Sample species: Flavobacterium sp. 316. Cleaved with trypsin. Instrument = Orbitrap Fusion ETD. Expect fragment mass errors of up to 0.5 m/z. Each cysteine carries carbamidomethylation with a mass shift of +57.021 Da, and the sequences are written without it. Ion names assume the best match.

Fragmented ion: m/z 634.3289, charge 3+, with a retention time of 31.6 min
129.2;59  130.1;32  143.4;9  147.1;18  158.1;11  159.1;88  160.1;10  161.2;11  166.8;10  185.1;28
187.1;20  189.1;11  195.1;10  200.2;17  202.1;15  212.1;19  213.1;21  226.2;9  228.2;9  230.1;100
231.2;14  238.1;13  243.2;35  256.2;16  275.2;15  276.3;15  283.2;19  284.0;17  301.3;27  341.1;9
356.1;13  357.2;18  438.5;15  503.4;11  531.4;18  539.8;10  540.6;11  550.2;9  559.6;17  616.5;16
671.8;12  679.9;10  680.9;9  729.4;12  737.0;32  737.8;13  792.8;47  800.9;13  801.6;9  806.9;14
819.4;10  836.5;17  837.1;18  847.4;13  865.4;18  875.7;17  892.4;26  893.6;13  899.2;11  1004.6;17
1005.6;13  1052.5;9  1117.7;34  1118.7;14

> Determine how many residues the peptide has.
The peptide is 16 residues long.

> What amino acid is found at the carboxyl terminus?
Lysine, K.

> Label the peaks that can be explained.
147.1 is y1, 276.3 is y2, 503.4 is y4, 438.5 is y7++, 1004.6 is y8, 1117.7 is y9, 559.6 is y9++, 679.9 is y11++, 737.0 is y12++, 836.5 is y14++, 230.1 is b2, 301.3 is b3, 129.2 is y1-H2O, 212.1 is b2-H2O, 213.1 is b2-NH3, 202.1 is a2, 1005.6 is y8 13C, 1118.7 is y9 13C

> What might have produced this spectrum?
1. DNAQNQLLESERVKEK, 99%

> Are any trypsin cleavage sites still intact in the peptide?
Uncut after R12 and K14; total 2.

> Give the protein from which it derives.
Gliding motility protein GldO (BB050_00766, A0A1G5KDD9, Flavobacterium anhuiense), residues 303 to 318.

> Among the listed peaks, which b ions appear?
b2 and b3.

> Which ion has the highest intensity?
For m/z 230.1, the assignment is b2: the first 2 residues (DN), charge 1+.